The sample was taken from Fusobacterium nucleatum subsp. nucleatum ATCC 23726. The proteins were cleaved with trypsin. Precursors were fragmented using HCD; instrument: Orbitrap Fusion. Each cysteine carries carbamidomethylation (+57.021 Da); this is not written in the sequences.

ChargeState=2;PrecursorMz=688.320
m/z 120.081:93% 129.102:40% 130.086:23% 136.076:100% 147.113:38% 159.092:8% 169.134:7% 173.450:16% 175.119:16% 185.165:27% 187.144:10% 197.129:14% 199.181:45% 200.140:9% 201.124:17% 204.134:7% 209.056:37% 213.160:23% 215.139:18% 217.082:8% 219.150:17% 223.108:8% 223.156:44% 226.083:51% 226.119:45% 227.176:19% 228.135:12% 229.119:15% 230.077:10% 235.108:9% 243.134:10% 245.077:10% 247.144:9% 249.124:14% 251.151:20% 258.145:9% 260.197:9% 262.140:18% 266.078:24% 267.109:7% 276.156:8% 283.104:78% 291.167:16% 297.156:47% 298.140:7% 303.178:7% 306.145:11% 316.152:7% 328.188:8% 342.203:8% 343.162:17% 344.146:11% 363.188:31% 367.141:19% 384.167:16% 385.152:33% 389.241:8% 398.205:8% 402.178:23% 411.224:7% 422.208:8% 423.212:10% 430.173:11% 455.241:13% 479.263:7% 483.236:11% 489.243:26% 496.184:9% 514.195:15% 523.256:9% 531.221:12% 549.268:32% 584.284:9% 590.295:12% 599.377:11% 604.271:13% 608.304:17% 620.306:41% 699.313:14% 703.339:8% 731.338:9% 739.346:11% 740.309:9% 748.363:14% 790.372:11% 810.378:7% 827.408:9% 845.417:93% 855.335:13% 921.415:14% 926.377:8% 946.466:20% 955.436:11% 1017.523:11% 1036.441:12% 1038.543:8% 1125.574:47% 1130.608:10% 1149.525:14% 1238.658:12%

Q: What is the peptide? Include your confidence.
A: (pyro)-QNGFTPQAWTDK [0.99]

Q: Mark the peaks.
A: F immonium (120.081), y1-H2O (129.102), y1-NH3 (130.086), y1 (147.113), W immonium (159.092), b2-NH3 (209.056), b2 (226.083), y2 (262.140), b3-NH3 (266.078), b3 (283.104), internal-PQA (297.156), internal-GFT (306.145), y3 (363.188), internal-TPQA (398.205), a4 (402.178), y7²⁺ (423.212), b4 (430.173), internal-PQAW (483.236), b5-NH3 (514.195), b5 (531.221), y4 (549.268), internal-PQAWT (584.284), y5 (620.306), internal-PQAWTD (699.313), y6-NH3 (731.338), y6 (748.363), y7-H2O (827.408), y7 (845.417), y8 (946.466)

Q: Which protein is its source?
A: Methionine--tRNA ligase (metG, Q8RE57), residues 62 to 73.

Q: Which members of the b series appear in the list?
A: b2, b3, b4 and b5.

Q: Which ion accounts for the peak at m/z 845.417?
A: The peak at m/z 845.417 is y7: the last 7 residues (PQAWTDK), charge 1+.